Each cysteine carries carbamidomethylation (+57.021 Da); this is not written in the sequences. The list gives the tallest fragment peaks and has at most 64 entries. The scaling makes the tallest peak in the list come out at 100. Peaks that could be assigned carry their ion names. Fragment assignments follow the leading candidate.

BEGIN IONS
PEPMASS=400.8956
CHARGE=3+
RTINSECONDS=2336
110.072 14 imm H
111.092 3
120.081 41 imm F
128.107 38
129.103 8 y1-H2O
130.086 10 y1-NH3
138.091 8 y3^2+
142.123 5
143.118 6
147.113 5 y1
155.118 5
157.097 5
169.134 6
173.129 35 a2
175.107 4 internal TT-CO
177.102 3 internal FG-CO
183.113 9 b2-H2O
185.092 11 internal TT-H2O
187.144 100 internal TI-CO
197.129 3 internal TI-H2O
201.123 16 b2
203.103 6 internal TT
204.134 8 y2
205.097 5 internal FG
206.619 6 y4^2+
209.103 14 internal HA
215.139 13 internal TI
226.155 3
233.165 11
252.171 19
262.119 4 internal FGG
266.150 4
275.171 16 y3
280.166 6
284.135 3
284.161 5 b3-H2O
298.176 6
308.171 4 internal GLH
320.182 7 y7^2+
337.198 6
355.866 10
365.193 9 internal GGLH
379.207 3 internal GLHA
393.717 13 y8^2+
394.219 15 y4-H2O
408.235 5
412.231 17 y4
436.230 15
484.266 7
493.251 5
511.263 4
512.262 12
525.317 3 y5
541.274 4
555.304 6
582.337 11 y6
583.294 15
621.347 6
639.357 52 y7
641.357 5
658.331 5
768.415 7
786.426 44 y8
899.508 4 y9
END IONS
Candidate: VTTIFGGLHAGK
Chance of being right: 99%
Also possible: -
Monoisotopic mass: 1199.6663 Da | Precursor error: -1.1 ppm | Explained intensity: 69% | Cleavages seen: 10 of 11 | Observed mass: 1199.665 Da | Residues whose order the peaks leave open: V1-T2

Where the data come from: Derived from Homo sapiens. MS/MS fragmentation: HCD.